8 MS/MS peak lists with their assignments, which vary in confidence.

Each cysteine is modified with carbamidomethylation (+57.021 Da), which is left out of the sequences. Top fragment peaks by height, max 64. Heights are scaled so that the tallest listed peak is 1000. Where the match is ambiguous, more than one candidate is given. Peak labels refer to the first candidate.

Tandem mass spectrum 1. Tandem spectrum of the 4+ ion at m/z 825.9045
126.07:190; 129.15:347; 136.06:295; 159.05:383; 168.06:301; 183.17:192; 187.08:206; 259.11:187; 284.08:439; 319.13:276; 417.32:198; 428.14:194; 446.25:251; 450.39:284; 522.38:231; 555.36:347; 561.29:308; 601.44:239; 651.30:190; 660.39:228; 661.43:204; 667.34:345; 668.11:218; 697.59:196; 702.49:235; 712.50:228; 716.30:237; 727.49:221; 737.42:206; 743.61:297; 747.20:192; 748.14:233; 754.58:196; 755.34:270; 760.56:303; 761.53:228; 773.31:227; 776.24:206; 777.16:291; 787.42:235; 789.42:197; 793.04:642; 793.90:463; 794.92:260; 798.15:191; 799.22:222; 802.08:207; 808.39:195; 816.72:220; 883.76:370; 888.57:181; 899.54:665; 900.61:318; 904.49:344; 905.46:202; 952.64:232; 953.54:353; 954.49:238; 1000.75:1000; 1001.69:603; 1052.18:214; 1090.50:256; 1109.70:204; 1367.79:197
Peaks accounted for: none
Leading candidate: unassigned

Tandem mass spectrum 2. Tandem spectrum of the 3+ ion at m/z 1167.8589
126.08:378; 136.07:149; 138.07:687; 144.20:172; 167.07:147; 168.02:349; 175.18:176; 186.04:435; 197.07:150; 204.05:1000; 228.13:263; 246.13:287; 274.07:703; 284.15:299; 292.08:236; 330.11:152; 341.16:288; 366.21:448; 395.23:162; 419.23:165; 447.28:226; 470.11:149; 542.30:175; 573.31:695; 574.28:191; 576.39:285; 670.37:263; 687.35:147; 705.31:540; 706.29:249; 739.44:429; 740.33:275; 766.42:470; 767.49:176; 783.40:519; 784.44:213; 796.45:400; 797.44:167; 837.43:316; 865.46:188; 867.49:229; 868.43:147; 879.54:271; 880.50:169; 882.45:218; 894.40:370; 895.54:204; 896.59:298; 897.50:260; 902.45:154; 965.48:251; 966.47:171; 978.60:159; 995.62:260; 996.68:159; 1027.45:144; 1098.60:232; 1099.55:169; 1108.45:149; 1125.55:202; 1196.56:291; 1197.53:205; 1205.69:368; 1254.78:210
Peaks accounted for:
  175.18 y1+ +R
  246.13 y2+ +A
  573.31 y5+ +PTE
  837.43 y7+ +PS(ph)
  419.23 y7++
  894.40 y8+ +G
  965.48 y9+ +A
  1125.55 y10+ +C
  1196.56 y11+ +A
  1205.69 y21++
  341.16 b3+ +LNL
  783.40 b7+
  896.59 b8+ +L
  995.62 b9+ +V
  739.44 y7-H3PO4+
  796.45 y8-H3PO4+
  867.49 y9-H3PO4+
  1027.45 y10-H3PO4+
  1108.45 y10-NH3+
  1098.60 y11-H3PO4+
  766.42 b7-NH3+
  879.54 b8-NH3+
  978.60 b9-NH3+
  228.13 b2+ or y2-H2O+
  136.07 immonium Y
  574.28 y5+ iso1
  767.49 b7-NH3+ iso1
  784.44 b7+ iso1
  797.44 y8-H3PO4+ iso1
  868.43 y9-H3PO4+ iso1
  880.50 b8-NH3+ iso1
  895.54 y8+ iso1
  996.68 b9+ iso1
  1099.55 y11-H3PO4+ iso1
Leading candidate: LNLLEEALVPGEYEEPYCSVACAGPS(ph)PTEAR
Match probability: 98%
Precursor mass error: +0.9 ppm | Backbone bonds with an ion: 13 of 30 | Stretches of unproven order: L1-L3, L4-A7, G11-V20, P25-S26, P27-E29

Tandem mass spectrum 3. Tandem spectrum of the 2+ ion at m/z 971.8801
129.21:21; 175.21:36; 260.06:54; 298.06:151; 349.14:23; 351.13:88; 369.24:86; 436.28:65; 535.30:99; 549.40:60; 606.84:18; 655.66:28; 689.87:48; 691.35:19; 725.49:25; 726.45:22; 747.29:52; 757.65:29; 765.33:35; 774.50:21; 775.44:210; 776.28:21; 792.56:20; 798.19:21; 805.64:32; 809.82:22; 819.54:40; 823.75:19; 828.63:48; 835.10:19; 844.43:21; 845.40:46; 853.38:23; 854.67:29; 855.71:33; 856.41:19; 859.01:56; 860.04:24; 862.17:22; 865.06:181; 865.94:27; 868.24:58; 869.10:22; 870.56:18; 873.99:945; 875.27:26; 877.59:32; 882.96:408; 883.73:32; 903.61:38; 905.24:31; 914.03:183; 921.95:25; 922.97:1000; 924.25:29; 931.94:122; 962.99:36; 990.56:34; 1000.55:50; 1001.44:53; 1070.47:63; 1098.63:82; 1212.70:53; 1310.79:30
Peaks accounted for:
  175.21 y1+ +R
  349.14 y3+ +SS
  436.28 y4+ +S
  549.40 y5+ +L
  775.44 y7+ +PE
  1098.63 y9+ +RS(ph)
  1310.79 y11+ +PD
  298.06 b2+ +HC
  369.24 b3+ +A
  845.40 b7+
  1001.44 b8+ +R
  844.43 y8-H3PO4+
  1000.55 y9-H3PO4+
  1212.70 y11-H3PO4+
  774.50 y14-H3PO4++
  351.13 b3-H2O+
  535.30 b5-H3PO4+
  747.29 b7-H3PO4+
  1070.47 b9-H3PO4+
  792.56 b14-H3PO4++
  922.97 p-H3PO4++
  962.99 p-H2O++
  776.28 y7+ iso1
Leading candidate: HCAPS(ph)PDRS(ph)PELSSSR
Match probability: 99%
Precursor mass error: +0.8 ppm | Backbone bonds with an ion: 10 of 15 | Stretches of unproven order: H1-C2, P4-S5, P6-D7, P10-E11

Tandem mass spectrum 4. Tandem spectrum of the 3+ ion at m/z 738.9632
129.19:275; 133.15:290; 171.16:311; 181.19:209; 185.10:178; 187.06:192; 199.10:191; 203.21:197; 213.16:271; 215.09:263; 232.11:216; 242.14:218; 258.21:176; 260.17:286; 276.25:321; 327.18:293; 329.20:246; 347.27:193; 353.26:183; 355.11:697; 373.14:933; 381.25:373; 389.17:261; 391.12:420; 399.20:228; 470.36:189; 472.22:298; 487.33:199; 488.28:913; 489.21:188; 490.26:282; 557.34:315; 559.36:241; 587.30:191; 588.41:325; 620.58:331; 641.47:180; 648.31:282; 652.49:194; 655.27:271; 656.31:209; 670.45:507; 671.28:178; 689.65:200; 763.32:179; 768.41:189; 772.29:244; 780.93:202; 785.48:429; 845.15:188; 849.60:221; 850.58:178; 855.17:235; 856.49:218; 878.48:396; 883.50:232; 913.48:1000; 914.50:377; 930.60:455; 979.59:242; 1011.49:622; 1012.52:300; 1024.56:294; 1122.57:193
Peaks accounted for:
  276.25 y2+ +EK
  488.28 y4+ +PD
  655.27 y5+ +S(ph)
  768.41 y6+ +L
  883.50 y7+ +D
  1011.49 y9+ +GA
  490.26 b4+
  763.32 b7+ +SGE
  878.48 b8+ +D
  780.93 b15++
  129.19 y1-H2O+
  258.21 y2-H2O+
  557.34 y5-H3PO4+
  670.45 y6-H3PO4+
  785.48 y7-H3PO4+
  856.49 y8-H3PO4+
  213.16 b2-H2O+
  373.14 b3-H2O+
  472.22 b4-H2O+
  559.36 b5-H2O+
  203.21 a2+
  391.12 b3+ or y3+
  620.58 y12-H3PO4++ or y11++
  489.21 y4+ iso1
  671.28 y6-H3PO4+ iso1
  1012.52 y9+ iso1
Leading candidate: ETCVSGEDPTQGADLS(ph)PDEK
Match probability: 98%
Precursor mass error: +0.3 ppm | Backbone bonds with an ion: 9 of 19 | Stretches of unproven order: E1-V4, S5-E7, P9-Q11, G12-A13, P17-D18, E19-K20

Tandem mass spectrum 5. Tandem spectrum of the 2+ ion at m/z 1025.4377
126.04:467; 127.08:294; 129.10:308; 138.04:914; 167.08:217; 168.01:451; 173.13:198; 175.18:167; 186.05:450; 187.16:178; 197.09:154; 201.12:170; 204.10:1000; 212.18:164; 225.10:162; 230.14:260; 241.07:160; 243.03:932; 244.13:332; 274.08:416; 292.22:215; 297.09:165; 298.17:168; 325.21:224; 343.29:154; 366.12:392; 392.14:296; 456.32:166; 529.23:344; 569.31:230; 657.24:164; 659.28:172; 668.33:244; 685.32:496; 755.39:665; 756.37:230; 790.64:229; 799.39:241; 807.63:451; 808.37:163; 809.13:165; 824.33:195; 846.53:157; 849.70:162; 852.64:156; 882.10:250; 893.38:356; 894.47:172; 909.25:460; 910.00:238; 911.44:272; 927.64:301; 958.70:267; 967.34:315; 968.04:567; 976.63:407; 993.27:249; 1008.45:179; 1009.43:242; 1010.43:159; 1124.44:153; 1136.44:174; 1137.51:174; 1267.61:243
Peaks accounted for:
  175.18 y1+ +R
  392.14 y3+ +CG
  529.23 y4+ +H
  755.39 y6+ +PE
  1009.43 y8+ +SS(ph)
  1124.44 y9+ +D
  230.14 b3+ +AAS
  343.29 b4+ +I
  685.32 b7+ +ENV
  910.00 b16++
  824.33 y7-H3PO4+
  911.44 y8-H3PO4+
  1267.61 y11-H3PO4+
  212.18 b3-H2O+
  325.21 b4-H2O+
  569.31 b6-NH3+
  668.33 b7-NH3+
  976.63 p-H3PO4++
  756.37 y6+ iso1
  1010.43 y8+ iso1
Leading candidate: AASIENVLQDSS(ph)PEHCGR
Match probability: 90%
Runners-up: AASIENVLQDS(ph)SPEHCGR (5%)
Same sequence; the site is what is uncertain.
Precursor mass error: -0.7 ppm | Backbone bonds with an ion: 10 of 17 | Stretches of unproven order: A1-S3, E5-V7, L8-Q9, S11-S12, P13-E14

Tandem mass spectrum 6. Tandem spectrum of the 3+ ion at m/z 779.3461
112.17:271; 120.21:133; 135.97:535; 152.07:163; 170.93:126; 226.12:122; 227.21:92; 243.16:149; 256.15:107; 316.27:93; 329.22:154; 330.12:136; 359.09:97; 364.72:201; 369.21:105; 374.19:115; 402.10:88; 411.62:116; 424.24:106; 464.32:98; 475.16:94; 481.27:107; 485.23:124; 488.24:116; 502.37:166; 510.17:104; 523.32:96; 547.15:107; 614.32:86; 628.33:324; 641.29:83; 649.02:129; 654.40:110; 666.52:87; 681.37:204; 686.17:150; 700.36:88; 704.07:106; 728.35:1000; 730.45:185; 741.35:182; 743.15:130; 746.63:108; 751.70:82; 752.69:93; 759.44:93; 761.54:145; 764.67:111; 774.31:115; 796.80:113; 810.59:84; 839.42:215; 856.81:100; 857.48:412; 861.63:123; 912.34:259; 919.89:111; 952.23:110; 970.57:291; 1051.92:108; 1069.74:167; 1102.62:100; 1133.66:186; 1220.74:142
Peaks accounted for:
  374.19 y3+ +QAR
  502.37 y4+ +Q
  316.27 y5++ +E
  728.35 y6+ +P
  857.48 y7+ +E
  970.57 y8+ +L
  1133.66 y9+ +Y
  1220.74 y10+ +S
  614.32 y5-NH3+
  256.15 b3-H3PO4+
  759.44 b7-H3PO4+
  839.42 b7-H2O+ or y7-H2O+
  120.21 immonium F
  135.97 immonium Y
Leading candidate: SS(ph)VQDFICVSYLEPEQQAR
Match probability: 50%
Runners-up: S(ph)SVQDFICVSYLEPEQQAR (40%); SSVQDFICVS(ph)YLEPEQQAR (10%)
Same sequence; the site is what is uncertain.

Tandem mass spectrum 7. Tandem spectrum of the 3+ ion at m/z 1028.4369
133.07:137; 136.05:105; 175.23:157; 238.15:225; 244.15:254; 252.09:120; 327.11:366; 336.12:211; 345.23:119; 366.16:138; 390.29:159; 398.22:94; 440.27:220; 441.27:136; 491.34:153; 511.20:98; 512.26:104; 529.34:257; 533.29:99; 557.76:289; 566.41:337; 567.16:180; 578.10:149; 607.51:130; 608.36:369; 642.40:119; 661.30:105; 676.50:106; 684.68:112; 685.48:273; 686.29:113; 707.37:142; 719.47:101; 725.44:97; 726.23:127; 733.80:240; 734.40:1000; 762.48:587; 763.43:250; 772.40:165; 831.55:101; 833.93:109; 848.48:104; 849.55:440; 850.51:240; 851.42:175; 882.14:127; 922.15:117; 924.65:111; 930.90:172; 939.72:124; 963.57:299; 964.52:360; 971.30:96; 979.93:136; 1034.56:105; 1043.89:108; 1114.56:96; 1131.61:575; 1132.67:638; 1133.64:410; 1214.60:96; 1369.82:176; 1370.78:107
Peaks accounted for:
  175.23 y1+ +R
  390.29 y3+ +SQ
  491.34 y4+ +T
  762.48 y7+ +PSS
  849.55 y8+ +S
  963.57 y9+ +N
  1034.56 y10+ +A
  1131.61 y11+ +P
  566.41 y11++
  733.80 y14++ +PGT(ph)
  244.15 b2+ +DQ
  345.23 b3+ +T
  529.34 b5+ +IA
  642.40 b6+ +L
  1114.56 y11-NH3+
  1214.60 y12-H3PO4+
  440.27 b4-H2O+
  763.43 y7+ iso1
  850.51 y8+ iso1
Leading candidate: DQTIALEECNQEGEPGT(ph)PANSPSSTSQR
Match probability: 99%
Precursor mass error: +2.1 ppm | Backbone bonds with an ion: 13 of 27 | Stretches of unproven order: D1-Q2, I4-A5, E7-E14, P15-T17, P22-S24, S26-Q27

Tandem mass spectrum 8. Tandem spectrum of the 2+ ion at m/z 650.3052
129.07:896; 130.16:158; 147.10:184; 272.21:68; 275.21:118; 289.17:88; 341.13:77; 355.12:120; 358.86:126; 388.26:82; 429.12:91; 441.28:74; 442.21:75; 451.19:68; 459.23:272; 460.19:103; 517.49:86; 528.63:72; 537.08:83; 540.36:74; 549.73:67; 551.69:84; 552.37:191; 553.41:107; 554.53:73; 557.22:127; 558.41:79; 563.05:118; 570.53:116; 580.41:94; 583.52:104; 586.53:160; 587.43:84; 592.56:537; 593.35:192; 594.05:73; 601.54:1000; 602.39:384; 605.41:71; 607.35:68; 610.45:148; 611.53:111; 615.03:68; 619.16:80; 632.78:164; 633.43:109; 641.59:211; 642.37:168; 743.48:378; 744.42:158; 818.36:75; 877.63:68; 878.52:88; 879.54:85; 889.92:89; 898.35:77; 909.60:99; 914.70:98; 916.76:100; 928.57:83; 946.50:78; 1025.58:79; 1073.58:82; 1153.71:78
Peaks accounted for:
  147.10 y1+ +K
  275.21 y2+ +K
  388.26 y3+ +I
  517.49 y4+ +E
  743.48 y6+ +PE
  586.53 y9++ +CST(ph)
  289.17 b2+ +KC
  557.22 b4+ +ST(ph)
  1025.58 b8+
  129.07 y1-H2O+
  1073.58 y9-H3PO4+
  272.21 b2-NH3+
  459.23 b4-H3PO4+
  540.36 b4-NH3+
  601.54 p-H3PO4++
  641.59 p-H2O++
  460.19 b4-H3PO4+ iso1
  744.42 y6+ iso1
Leading candidate: KCST(ph)PEEIKK
Match probability: 85%
Runners-up: KCS(ph)TPEEIKK (15%)
Same sequence; the site is what is uncertain.
Precursor mass error: +1.3 ppm | Backbone bonds with an ion: 7 of 9 | Stretches of unproven order: S3-T4, P5-E6

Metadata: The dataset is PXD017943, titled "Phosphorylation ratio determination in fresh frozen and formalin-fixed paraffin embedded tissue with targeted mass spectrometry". Sample origin: Homo sapiens. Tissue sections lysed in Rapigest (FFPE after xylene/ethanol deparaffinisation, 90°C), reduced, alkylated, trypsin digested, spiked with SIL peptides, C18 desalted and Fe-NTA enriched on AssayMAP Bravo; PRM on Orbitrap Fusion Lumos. Instrument used: Orbitrap Fusion Lumos. Low-resolution MS/MS; allow 0.5 m/z on fragment masses.